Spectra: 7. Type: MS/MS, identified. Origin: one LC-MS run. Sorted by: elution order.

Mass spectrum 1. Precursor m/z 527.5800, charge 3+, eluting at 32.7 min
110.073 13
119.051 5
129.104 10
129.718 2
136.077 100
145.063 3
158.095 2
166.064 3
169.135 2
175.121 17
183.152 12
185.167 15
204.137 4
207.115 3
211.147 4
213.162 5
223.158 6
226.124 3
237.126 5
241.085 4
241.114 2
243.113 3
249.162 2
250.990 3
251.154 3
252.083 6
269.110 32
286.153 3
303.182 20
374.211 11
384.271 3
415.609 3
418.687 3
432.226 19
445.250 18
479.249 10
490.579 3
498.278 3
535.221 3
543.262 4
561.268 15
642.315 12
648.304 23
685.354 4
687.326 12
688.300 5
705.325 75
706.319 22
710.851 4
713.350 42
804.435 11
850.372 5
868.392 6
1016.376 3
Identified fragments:
110.073,imm. H
136.077,imm. Y
145.063,internal-GS
158.095,y1-NH3
175.121,y1
183.152,internal-PI-CO
211.147,internal-PI
241.114,a2
269.110,b2
286.153,y2-NH3
303.182,y2
374.211,internal-PIY
432.226,y3
445.250,internal-PIYA
479.249,b4
543.262,y4-H2O
561.268,y4
642.315,b5
648.304,y5
685.354,a6
688.300,y6-NH3
705.325,y6
713.350,b6
850.372,y7-H2O
868.392,y7
Shortlist:
* MHPIYAYGSEEQR | confident
Theoretical neutral mass: 1579.7089 Da

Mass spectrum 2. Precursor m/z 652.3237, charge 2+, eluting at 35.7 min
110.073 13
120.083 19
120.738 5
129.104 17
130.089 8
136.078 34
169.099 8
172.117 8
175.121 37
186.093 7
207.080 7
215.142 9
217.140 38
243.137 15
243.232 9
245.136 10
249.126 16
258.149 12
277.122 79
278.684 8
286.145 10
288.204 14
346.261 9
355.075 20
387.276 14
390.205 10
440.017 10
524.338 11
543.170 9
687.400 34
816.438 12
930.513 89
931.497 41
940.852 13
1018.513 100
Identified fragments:
110.073,imm. H
136.078,imm. Y
175.121,y1
258.149,a3
286.145,b3
288.204,y2
387.276,y3
524.338,y4
687.400,y5
816.438,y6
1018.513,y8
Shortlist:
* N(deam)GISDEYHVIR | confident
Theoretical neutral mass: 1302.6204 Da

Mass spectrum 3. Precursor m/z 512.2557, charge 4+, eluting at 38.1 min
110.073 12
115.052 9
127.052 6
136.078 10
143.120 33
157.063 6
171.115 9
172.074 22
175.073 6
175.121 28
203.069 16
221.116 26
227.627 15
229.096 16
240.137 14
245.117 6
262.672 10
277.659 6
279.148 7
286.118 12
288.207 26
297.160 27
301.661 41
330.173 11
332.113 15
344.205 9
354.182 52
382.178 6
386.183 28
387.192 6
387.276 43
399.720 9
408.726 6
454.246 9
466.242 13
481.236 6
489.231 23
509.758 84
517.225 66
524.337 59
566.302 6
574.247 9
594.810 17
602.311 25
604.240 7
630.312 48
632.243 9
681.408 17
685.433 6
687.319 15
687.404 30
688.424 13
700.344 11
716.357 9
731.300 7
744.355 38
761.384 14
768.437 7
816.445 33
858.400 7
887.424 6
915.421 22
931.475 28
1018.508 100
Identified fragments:
110.073,imm. H
115.052,b1
136.078,imm. Y
143.120,internal-LG-CO
171.115,internal-LG
172.074,internal-GN
175.073,internal-SD-CO
175.121,y1
203.069,internal-SD
229.096,internal-GGN
262.672,y4^2
286.118,internal-GGNG
288.207,y2
332.113,internal-SDE
344.205,y5^2
386.183,b3
387.276,y3
399.720,y6-H2O^2
408.726,y6^2
466.242,y7^2
489.231,a4
509.758,y8^2
517.225,b4
524.337,y4
566.302,y9^2
594.810,y10^2
602.311,a5
630.312,b5
687.404,y5
700.344,y13-NH3^2
716.357,a7
744.355,b7
816.445,y6
858.400,b8
887.424,a9
915.421,b9
931.475,y7
1018.508,y8
Shortlist:
* (carb)-ARDMLGGNGISDEYHVIR | confident
Theoretical neutral mass: 2044.9749 Da

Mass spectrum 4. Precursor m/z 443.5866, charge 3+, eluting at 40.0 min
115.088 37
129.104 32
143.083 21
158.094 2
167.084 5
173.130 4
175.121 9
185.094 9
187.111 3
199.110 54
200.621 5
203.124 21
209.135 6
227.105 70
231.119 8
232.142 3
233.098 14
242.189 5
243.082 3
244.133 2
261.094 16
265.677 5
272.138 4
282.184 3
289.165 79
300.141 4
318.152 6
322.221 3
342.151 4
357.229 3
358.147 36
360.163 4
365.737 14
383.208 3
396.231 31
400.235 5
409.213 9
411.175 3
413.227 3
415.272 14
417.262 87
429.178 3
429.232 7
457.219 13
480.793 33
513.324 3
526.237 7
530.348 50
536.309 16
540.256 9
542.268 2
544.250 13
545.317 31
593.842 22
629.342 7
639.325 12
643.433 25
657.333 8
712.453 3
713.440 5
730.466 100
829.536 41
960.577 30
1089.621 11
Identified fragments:
115.088,a2
143.083,b2
187.111,internal-VS
199.110,internal-PE-CO
200.621,y3-NH3^2
203.124,internal-MV-CO
209.135,y3^2
227.105,internal-PE
231.119,internal-MV
233.098,internal-EM-CO
242.189,internal-LK
243.082,internal-EM-H2O
261.094,internal-EM
265.677,y4^2
272.138,y2-NH3
289.165,y2
300.141,internal-MVS-H2O
318.152,internal-MVS
322.221,y5^2
342.151,internal-EMV-H2O
358.147,internal-PEM
360.163,internal-EMV
365.737,y6^2
396.231,y10^3
400.235,y3-NH3
415.272,y7^2
417.262,y3
457.219,internal-PEMV
480.793,y8^2
513.324,y4-NH3
530.348,y4
536.309,y9-H2O^2
544.250,internal-PEMVS
545.317,y9^2
593.842,y10^2
643.433,y5
657.333,internal-PEMVSL
712.453,y6-H2O
713.440,y6-NH3
730.466,y6
829.536,y7
960.577,y8
1089.621,y9
Shortlist:
* AAPEMVSLLKRN | confident
Theoretical neutral mass: 1327.7282 Da

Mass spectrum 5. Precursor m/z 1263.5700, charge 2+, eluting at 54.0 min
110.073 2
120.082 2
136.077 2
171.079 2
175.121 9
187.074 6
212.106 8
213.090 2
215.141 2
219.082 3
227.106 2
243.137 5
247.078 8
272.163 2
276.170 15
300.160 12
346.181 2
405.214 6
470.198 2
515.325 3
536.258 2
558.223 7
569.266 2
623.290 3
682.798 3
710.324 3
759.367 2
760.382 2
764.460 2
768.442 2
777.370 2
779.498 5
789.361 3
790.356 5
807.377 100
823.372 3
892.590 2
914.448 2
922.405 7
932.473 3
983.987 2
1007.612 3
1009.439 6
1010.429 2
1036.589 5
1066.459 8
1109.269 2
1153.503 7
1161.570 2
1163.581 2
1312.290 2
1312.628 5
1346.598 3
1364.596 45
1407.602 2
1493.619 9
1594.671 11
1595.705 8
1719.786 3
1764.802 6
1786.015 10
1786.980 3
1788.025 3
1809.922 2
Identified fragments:
120.082,imm. F
175.121,y1
212.106,internal-PN
213.090,internal-DP
215.141,internal-LT
219.082,internal-SM
227.106,internal-EP
272.163,internal-GLT
276.170,y2
405.214,y3
536.258,y4
558.223,internal-PNSGSD
623.290,y5
682.798,y13^2
710.324,y6
789.361,y7-H2O
790.356,y7-NH3
807.377,y7
914.448,b8-H2O
922.405,y8
932.473,b8
1009.439,y9
1066.459,y10
1153.503,y11
1364.596,y13
1493.619,y14
1594.671,y15
1719.786,b16
1764.802,y17
Shortlist:
* (ac)-ELLGC(cam)FGLTEPNSGSDPSSMETR | confident
Theoretical neutral mass: 2525.1050 Da

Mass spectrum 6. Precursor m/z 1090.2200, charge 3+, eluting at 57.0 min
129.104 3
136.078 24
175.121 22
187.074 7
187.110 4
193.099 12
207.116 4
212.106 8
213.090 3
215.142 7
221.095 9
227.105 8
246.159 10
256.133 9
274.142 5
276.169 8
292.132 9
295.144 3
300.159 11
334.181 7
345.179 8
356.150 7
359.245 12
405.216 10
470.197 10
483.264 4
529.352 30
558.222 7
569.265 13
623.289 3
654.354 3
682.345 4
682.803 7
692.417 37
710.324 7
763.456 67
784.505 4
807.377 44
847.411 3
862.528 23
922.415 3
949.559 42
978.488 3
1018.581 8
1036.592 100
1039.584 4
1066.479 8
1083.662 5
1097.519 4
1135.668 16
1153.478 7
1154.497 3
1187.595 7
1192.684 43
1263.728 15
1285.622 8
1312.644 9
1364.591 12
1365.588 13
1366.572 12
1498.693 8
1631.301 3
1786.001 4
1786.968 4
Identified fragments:
129.104,a1
136.078,imm. Y
175.121,y1
187.074,internal-GE
187.110,internal-VS
193.099,internal-GY-CO
215.142,internal-TI
221.095,internal-GY
246.159,y2
256.133,internal-GPT
274.142,internal-VSS
292.132,internal-AYG
300.159,internal-GEL
334.181,internal-VAY
345.179,a3
359.245,y3
405.216,internal-AYGL
529.352,y5
692.417,y6
763.456,y7
862.528,y8
949.559,y9
1018.581,y10-H2O
1036.592,y10
1135.668,y11
1192.684,y12
1263.728,y13
Shortlist:
* (carb)-ISEMGELGVLGPTIKGYGC(cam)AGVSSVAYGLLAR | fairly confident
Theoretical neutral mass: 3267.6632 Da

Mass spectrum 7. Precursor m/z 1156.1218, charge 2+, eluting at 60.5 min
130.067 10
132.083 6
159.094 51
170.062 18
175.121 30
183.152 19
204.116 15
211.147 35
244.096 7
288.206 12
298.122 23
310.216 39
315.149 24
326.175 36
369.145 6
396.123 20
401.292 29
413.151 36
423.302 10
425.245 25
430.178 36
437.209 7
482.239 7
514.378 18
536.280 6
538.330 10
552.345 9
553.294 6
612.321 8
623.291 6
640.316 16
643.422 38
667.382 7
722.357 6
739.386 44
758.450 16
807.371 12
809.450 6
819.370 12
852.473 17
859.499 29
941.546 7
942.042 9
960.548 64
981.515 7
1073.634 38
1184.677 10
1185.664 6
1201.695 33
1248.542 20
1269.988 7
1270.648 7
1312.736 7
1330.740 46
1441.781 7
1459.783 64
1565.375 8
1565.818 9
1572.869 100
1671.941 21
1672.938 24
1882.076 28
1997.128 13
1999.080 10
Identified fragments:
159.094,imm. W
175.121,y1
183.152,internal-PL-CO
211.147,internal-PL
244.096,internal-QD
288.206,y2
298.122,b2-NH3
310.216,internal-PLV
315.149,b2
326.175,internal-DPL
401.292,y3
413.151,b3-NH3
423.302,internal-PLVL
425.245,internal-DPLV
430.178,b3
514.378,y4
552.345,internal-PLVLE
612.321,a5
623.291,b5-NH3
640.316,b5
643.422,y5
722.357,b6-NH3
739.386,b6
758.450,y6
852.473,b7
859.499,y7
941.546,y16^2
942.042,y16^2 iso1
960.548,y8
981.515,b8
1073.634,y9
1184.677,y10-NH3
1201.695,y10
1312.736,y11-H2O
1330.740,y11
1441.781,y12-H2O
1459.783,y12
1572.869,y13
1671.941,y14
1672.938,y14 iso1
1882.076,y16
Shortlist:
* WQDPLVLEEQLTTDEILIR | confident
Theoretical neutral mass: 2310.2107 Da

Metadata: The origin of the sample is Homo sapiens. Frag. method: HCD.